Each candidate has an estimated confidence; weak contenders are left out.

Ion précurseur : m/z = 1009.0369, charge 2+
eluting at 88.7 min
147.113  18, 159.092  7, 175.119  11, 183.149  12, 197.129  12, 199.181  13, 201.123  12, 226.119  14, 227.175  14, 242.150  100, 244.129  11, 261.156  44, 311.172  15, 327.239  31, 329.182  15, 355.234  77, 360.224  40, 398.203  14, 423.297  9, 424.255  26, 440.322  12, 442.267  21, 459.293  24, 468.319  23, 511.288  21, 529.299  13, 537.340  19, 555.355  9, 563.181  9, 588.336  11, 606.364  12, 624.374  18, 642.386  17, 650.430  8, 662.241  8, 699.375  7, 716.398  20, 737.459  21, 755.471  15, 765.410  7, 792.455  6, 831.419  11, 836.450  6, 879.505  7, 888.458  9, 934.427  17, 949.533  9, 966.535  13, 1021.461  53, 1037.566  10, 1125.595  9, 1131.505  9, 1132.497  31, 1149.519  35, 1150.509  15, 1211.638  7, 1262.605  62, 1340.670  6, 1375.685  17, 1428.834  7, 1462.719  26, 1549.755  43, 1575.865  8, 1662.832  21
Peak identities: 147.113 is y1 +K, 261.156 is y2 +N, 360.224 is y3 +V, 459.293 is y4 +V, 588.336 is y5 +E, 716.398 is y6 +Q, 831.419 is y7 +D, 934.427 is y8 +C, 1021.461 is y9 +S, 1149.519 is y10 +Q, 1262.605 is y11 +L, 1375.685 is y12 +L, 1462.719 is y13 +S, 1549.755 is y14 +S, 1662.832 is y15 +L, 888.458 is y16(2+) +I, 242.150 is b3 +GAI, 355.234 is b4 +I, 468.319 is b5 +L, 555.355 is b6 +S, 642.386 is b7 +S, 755.471 is b8 +L, 244.129 is y2-17, 442.267 is y4-17, 1131.505 is y10-18, 1132.497 is y10-17, 537.340 is b6-18, 624.374 is b7-18, 737.459 is b8-18, 327.239 is a4, 440.322 is a5, 199.181 is int II-28, 201.123 is int LS, 227.175 is int II, 311.172 is int LQS-18, 329.182 is int LQS
Best hit: GAIILSSLLQSCDQEVVNK
ID confidence: secure, 99%
Competing matches: none close
Precursor mass error: +1.5 ppm | Protein match: Pumilio homolog 3 (Pum3, Q8BKS9) | Protein's organism: Mus musculus | Precursor neutral mass: 2016.059 Da | Order taken from the database: G1-I3

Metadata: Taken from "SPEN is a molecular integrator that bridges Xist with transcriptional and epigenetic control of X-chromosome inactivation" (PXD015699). Species: Mus musculus. The sample: material: nuclear extract; extract: GFP-trap immunoprecipitate. Proteins were cut into peptides with trypsin. Spectra from Q Exactive HF-X, fragmentation method HCD.